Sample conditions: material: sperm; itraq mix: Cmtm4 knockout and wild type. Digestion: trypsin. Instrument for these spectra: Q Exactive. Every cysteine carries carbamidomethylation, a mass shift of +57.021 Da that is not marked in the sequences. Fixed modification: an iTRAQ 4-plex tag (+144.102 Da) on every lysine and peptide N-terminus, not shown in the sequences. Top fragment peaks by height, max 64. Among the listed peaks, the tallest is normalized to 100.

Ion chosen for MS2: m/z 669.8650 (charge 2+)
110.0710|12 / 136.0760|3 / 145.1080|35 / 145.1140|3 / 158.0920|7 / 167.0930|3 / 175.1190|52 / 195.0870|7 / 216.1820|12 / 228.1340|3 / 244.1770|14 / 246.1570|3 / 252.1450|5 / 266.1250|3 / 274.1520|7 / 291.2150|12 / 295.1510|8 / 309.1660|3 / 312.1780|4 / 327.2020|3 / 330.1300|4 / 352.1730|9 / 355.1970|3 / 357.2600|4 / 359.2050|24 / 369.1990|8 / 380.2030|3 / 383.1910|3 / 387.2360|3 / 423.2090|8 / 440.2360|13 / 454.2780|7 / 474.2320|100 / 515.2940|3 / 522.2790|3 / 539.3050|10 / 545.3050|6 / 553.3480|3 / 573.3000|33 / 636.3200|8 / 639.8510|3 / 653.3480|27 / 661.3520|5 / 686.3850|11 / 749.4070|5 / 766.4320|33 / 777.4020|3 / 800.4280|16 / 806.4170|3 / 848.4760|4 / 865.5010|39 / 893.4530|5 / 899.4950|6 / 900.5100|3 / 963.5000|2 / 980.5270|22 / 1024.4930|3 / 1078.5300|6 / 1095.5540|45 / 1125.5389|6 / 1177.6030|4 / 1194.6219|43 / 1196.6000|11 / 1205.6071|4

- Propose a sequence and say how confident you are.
  VDDVINVAGHR
Reliability: 99%

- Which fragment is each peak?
  imm H: 110.0710
intact tag: 145.1080
y1-NH3: 158.0920
int(GH-CO): 167.0930
y1: 175.1190
int(GH): 195.0870
a1: 216.1820
int(IN): 228.1340
b1: 244.1770
int(AGH): 266.1250
y2-NH3: 295.1510
y2: 312.1780
int(VIN): 327.2020
int(DDV): 330.1300
y3-NH3: 352.1730
b2: 359.2050
y3: 369.1990
y4-NH3: 423.2090
y4: 440.2360
b3: 474.2320
y5-NH3: 522.2790
y5: 539.3050
a4: 545.3050
b4: 573.3000
y6-NH3: 636.3200
y6: 653.3480
precursor-NH3^2: 661.3520
b5: 686.3850
y7-NH3: 749.4070
y7: 766.4320
b6: 800.4280
y8-NH3: 848.4760
y8: 865.5010
b7: 899.4950
y9-NH3: 963.5000
y9: 980.5270
y10-NH3: 1078.5300
y10: 1095.5540

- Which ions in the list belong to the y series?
  y1, y2, y3, y4, y5, y6, y7, y8, y9 and y10.